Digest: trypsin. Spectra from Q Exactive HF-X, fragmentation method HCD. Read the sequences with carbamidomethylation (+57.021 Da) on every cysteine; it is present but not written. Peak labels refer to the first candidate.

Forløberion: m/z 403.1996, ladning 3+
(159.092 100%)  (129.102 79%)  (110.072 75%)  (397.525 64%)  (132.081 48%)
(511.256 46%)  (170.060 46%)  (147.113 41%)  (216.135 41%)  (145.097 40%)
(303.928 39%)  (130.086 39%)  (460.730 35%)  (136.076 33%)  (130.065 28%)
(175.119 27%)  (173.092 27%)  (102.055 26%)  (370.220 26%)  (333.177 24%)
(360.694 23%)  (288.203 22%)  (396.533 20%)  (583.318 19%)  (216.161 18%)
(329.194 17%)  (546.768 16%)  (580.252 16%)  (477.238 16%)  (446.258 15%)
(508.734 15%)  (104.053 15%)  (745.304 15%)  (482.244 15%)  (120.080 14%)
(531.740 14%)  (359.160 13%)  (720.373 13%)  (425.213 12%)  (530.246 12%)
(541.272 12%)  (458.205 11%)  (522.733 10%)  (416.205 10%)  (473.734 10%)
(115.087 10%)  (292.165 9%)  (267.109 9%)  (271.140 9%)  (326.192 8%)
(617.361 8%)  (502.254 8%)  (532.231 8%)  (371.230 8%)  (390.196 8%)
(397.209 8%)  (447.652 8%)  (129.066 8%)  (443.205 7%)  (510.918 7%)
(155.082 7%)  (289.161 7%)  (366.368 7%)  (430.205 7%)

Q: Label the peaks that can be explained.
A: 147.113 = y1 +K; 333.177 = y3 +GE; 446.258 = y4 +L; 583.318 = y5 +H; 292.165 = y5^2; 720.373 = y6 +H; 360.694 = y6^2; 425.213 = y7^2 +E; 460.730 = y8^2 +A; 511.256 = y9^2 +T; 129.102 = y1-18; 130.086 = y1-17; 416.205 = y7-18^2; 502.254 = y9-18^2; 397.525 = parent-17^3; 102.055 = imm(E); 110.072 = imm(H); 159.092 = imm(W)

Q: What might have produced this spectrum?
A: WTAEHHLGEK
Confidence: 0.99

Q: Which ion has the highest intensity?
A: m/z 159.092 is labelled imm(W), which refers to the immonium ion of tryptophan.

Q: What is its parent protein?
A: Coronin-2A (Coro2a, Q8C0P5), residues 452 to 461.

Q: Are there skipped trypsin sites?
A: No missed cleavages.